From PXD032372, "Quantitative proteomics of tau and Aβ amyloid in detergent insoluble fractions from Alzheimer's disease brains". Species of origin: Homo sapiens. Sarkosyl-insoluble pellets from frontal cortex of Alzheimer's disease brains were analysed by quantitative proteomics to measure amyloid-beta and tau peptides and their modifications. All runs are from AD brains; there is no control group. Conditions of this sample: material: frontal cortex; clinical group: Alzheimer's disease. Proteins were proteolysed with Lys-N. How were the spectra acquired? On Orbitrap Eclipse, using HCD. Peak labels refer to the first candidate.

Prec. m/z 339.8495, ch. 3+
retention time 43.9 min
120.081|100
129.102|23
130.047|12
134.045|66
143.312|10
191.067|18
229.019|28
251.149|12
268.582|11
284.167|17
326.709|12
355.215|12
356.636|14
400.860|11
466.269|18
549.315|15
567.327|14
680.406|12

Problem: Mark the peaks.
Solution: 120.08 [immonium F] | 134.05 [y1] | 191.07 [y2] | 251.15 [internal LH] | 284.17 [b5^2] | 466.27 [b4] | 549.32 [b5-H2O] | 567.33 [b5] | 680.41 [b6]

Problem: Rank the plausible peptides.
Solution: {"KSLHTLFGD": "very strong"}

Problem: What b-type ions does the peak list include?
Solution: b4, b5 and b6.

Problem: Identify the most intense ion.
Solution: The signal at m/z 120.081 corresponds to immonium F, namely the immonium ion of phenylalanine.

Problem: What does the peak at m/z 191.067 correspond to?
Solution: You are looking at y2 at m/z 191.067, which corresponds to the last 2 residues (GD), charge 1+.

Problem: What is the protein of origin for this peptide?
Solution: Albumin (ALB, P02768), residues 88 to 96 (shared; other genes: 1).